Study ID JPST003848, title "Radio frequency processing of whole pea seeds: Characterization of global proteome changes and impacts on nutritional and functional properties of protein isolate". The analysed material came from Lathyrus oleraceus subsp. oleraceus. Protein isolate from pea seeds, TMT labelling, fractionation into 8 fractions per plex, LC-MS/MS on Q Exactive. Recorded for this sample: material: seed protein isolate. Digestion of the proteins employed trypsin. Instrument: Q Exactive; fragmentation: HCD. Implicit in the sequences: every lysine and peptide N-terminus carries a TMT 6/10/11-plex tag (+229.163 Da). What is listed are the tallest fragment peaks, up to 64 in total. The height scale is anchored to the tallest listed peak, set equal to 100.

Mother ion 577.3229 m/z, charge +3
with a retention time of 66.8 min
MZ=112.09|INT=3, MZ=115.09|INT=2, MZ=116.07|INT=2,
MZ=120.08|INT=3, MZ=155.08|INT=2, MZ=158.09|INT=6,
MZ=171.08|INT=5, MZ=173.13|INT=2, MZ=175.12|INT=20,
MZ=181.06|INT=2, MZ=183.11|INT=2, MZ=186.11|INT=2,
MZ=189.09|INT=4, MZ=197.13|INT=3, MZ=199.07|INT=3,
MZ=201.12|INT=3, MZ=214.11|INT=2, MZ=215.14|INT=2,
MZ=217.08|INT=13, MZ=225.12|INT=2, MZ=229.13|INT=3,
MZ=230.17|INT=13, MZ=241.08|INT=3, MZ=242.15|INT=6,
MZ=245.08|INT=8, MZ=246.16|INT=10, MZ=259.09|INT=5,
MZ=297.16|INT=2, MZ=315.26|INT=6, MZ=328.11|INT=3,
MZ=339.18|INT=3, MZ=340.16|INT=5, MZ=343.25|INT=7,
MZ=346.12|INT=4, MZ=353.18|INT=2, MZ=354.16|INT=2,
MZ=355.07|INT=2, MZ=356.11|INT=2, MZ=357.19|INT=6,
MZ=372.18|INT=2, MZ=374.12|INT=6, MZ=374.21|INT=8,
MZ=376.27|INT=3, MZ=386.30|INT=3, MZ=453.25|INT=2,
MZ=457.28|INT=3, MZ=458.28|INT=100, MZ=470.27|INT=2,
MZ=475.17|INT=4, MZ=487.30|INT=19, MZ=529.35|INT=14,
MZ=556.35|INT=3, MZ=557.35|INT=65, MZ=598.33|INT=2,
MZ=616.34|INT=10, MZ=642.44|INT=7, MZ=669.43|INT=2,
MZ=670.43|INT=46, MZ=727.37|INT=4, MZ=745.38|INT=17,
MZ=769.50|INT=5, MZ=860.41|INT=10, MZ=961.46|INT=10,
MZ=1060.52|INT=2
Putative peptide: IDVLVTDEELQAR
Chance of being right: 0.99
Mods: only the fixed ones | Chemical formula: C72[13C]4H129N18[15N]O26 | Theoretical neutral mass: 1728.9461 Da | Mass error: +0.5 ppm | Backbone bonds with an ion: 12 of 12 | Protein: dihydroxy-acid dehydratase (KIW84_014941, A0A9D5BNY2) | Taxon: Pisum sativum
Marked peaks: 112.09 imm. R-NH3; 158.09 y1-NH3; 173.13 int(VT-CO); 175.12 y1; 183.11 int(VT-H2O); 189.09 int(TD-CO); 199.07 int(TD-H2O); 201.12 int(VT); 217.08 int(TD); 229.13 y2-NH3; 230.17 whole tag; 241.08 int(EE-H2O); 242.15 int(LQ); 245.08 int(DE); 246.16 y2; 259.09 int(EE); 315.26 a1; 328.11 int(TDE-H2O); 343.25 b1; 346.12 int(TDE); 354.16 int(EEL-H2O); 356.11 int(DEE-H2O); 357.19 y3-NH3; 372.18 int(EEL); 374.12 int(DEE); 374.21 y3; 458.28 b2; 470.27 y4-NH3; 475.17 int(TDEE); 487.30 y4; 529.35 a3; 557.35 b3; 598.33 y5-H2O; 616.34 y5; 642.44 a4; 670.43 b4; 727.37 y6-H2O; 745.38 y6; 769.50 b5; 860.41 y7; 961.46 y8; 1060.52 y9